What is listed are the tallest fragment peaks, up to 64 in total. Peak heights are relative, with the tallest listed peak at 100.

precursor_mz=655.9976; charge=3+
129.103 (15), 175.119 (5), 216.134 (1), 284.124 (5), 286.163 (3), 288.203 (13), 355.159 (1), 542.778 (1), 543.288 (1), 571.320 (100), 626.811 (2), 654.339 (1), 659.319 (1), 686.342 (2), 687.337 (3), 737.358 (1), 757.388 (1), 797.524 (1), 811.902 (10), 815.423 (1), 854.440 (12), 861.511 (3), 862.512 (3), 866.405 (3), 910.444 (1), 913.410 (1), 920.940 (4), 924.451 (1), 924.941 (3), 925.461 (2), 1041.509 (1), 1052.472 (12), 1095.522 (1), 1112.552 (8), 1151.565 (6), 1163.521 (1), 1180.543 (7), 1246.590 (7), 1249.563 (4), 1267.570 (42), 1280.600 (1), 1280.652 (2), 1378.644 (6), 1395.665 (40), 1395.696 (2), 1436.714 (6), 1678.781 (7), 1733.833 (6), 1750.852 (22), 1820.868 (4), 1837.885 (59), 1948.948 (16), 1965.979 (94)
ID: KSQWERPEAPADPGEIR [99%]
PTMs: none
Mass error: +0.3 ppm
Bonds covered: 13 of 16
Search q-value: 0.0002
Precursor neutral mass: 1964.971 Da
Residues whose order the peaks leave open: P7-E8, P13-E15
Peak identities:
y1: 175.119
b2: 216.134
internal PAD: 284.124
y5 2+: 286.163
y2: 288.203
internal APAD: 355.159
y5: 571.320
y12 2+: 654.339
b5: 659.319
y6: 686.342
y7: 757.388
y14 2+: 811.902
b6: 815.423
y8: 854.440
y16-H2O 2+: 910.444
y9: 925.461
b8: 1041.509
b9-NH3: 1095.522
b9: 1112.552
y11: 1151.565
b11: 1280.652
b12-NH3: 1378.644
b12: 1395.665
y13: 1436.714
b15: 1678.781
y15-NH3: 1733.833
y15: 1750.852
y16-NH3: 1820.868
y16: 1837.885
p: 1965.979

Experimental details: Species listed for the study: Spodoptera frugiperda and Trichoplusia ni. Conditions of this sample: strain: High Five; material: cells; extract: tryptic peptides, high pH reversed-phase prefractionated; method: MaxQuant Andromeda peak list, HCD FTMS. For digestion, trypsin was used. Fragments with a clear isotope pattern were recalculated as singly charged ions.